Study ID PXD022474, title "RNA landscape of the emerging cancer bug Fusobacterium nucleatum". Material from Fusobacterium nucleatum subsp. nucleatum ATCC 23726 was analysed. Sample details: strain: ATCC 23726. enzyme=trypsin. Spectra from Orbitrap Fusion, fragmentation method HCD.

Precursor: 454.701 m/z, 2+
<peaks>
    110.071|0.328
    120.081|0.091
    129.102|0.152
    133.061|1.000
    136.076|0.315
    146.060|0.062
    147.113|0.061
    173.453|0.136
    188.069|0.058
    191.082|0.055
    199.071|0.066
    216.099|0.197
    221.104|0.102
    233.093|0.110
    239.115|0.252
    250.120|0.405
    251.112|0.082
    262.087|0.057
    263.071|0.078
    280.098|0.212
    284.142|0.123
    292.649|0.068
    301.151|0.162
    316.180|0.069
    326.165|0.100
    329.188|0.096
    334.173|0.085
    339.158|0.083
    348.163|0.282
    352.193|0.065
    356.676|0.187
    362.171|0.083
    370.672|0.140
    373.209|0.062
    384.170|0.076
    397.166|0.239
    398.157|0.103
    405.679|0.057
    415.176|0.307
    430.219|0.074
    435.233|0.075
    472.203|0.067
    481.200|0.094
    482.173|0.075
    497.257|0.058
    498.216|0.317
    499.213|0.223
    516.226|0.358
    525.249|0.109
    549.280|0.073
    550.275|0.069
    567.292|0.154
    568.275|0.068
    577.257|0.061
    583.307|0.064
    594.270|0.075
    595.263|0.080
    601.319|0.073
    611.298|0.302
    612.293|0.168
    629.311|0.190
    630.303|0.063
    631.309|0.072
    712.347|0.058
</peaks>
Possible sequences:
  NYHTLM(+15.99)N (confidence 0.95)
Modified residues: oxidation on M6
Formula: C38H57N11O13S
Monoisotopic mass: 907.3858 Da
Share of listed intensity explained: 55%
Bonds covered: 4 of 6
Species: Fusobacterium nucleatum
Cleavage: one end was not made by the enzyme
Order taken from the database: N1-H3
Annotated peaks: 133.061 [y1], 250.120 [a2], 516.226 [b4], 110.071 [imm H], 498.216 [b4-H2O], 136.076 [imm Y], 415.176 [b3], 611.298 [b5-H2O], 239.115 [int(HT)], 397.166 [b3-H2O], 280.098 [y2], 216.099 [y2-CH4SO], 629.311 [b5], 612.293 [b5-NH3], 567.292 [y5-CH4SO], 221.104 [int(HT-H2O)], 263.071 [y2-NH3], 712.347 [b6-CH4SO], 262.087 [y2-H2O]